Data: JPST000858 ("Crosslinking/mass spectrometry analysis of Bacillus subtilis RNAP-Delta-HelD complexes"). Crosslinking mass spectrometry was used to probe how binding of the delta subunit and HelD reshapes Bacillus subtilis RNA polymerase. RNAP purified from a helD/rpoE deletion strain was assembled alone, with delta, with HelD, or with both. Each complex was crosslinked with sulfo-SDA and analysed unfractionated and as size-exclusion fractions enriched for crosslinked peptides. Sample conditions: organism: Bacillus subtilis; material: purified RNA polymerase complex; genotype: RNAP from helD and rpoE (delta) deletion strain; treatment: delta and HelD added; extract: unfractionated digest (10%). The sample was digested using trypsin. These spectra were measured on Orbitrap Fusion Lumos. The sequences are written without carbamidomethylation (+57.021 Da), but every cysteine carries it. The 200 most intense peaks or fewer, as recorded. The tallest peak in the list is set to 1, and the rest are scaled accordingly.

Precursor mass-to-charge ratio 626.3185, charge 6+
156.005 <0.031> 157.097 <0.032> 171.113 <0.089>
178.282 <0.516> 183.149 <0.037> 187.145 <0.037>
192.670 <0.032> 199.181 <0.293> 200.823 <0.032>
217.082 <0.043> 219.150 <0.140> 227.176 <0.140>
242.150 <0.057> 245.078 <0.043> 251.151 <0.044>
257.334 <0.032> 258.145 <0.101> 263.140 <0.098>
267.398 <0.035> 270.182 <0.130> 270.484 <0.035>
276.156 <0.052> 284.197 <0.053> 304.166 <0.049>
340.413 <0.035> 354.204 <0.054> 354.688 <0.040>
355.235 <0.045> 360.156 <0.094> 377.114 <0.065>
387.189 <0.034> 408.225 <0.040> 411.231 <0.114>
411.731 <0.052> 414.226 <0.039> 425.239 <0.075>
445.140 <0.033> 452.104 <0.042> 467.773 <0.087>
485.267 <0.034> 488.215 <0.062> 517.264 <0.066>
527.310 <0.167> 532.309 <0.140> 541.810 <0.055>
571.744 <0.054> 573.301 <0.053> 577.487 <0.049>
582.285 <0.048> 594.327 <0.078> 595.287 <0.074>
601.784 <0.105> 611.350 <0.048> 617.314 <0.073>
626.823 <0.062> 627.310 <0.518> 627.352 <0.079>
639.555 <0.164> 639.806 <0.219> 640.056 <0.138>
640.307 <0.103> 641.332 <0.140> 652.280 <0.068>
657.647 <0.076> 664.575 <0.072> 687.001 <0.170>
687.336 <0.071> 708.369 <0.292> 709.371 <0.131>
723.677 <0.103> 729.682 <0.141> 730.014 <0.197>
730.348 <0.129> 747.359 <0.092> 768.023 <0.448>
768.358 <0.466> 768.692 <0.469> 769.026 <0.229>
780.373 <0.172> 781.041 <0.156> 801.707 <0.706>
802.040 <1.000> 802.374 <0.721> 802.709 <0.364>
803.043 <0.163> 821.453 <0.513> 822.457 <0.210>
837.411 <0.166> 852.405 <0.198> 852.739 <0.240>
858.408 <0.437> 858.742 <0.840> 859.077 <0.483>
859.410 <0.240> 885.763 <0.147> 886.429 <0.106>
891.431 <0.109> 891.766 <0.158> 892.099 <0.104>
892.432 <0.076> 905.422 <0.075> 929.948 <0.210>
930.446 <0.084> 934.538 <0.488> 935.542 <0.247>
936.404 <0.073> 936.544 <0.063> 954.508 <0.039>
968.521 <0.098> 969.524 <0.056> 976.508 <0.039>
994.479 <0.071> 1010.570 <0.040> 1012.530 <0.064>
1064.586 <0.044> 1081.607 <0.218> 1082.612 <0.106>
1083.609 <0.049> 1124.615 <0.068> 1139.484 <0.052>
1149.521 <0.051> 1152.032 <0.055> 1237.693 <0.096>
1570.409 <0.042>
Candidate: ILTEHLNIFVGLTDEAQHAEIM[+15.9949]VEKEEDQKEK [fairly high]
Elemental formula: C163H262N42O57S; Calculated mass: 3751.8615 Da; Error: +1.6 ppm; Share of listed intensity explained: 61%; Cleavages seen: 15 of 31; Precursor neutral mass: 3751.867 Da; Residues whose order the peaks leave open: T3-H5, L6-N7, E15-Q17, H18-E24, E26-D28, Q29-K30, E31-K32
Marked peaks: 802.040 -> y20^3 isotope, 858.742 -> y22^3 isotope, 802.374 -> y20^3 2nd isotope, 801.707 -> y20^3, 821.453 -> b7, 934.538 -> b8, 859.077 -> y22^3 2nd isotope, 768.692 -> y19^3 2nd isotope, 768.358 -> y19^3 isotope, 768.023 -> y19^3, 858.408 -> y22^3, 802.709 -> y20^3 3rd isotope, 199.181 -> a2, 935.542 -> b8 isotope, 859.410 -> y22^3 3rd isotope, 769.026 -> y19^3 3rd isotope, 1081.607 -> b9, 929.948 -> y15^2, 822.457 -> b7 isotope, 730.014 -> y18^3 isotope, 891.766 -> y23^3 isotope, 729.682 -> y18^3, 227.176 -> b2, 532.309 -> y4, 270.182 -> int VGL, 730.348 -> y18^3 2nd isotope, 411.231 -> b7^2, 891.431 -> y23^3, 1082.612 -> b9 isotope, 892.099 -> y23^3 2nd isotope, 258.145 -> y2-H2O, 1237.693 -> b11, 171.113 -> int GL, 467.773 -> b8^2, 930.446 -> y15^2 isotope, 594.327 -> b5, 892.432 -> y23^3 3rd isotope, 905.422 -> y7, 517.264 -> y8^2, 936.544 -> b8 2nd isotope, 276.156 -> y2, 411.731 -> b7^2 isotope, 1083.609 -> b9 2nd isotope, 304.166 -> int FVG, 251.151 -> int HL, 1064.586 -> b9-NH3, 245.078 -> int DE, 217.082 -> int TD, 387.189 -> int EKE, 157.097 -> int VG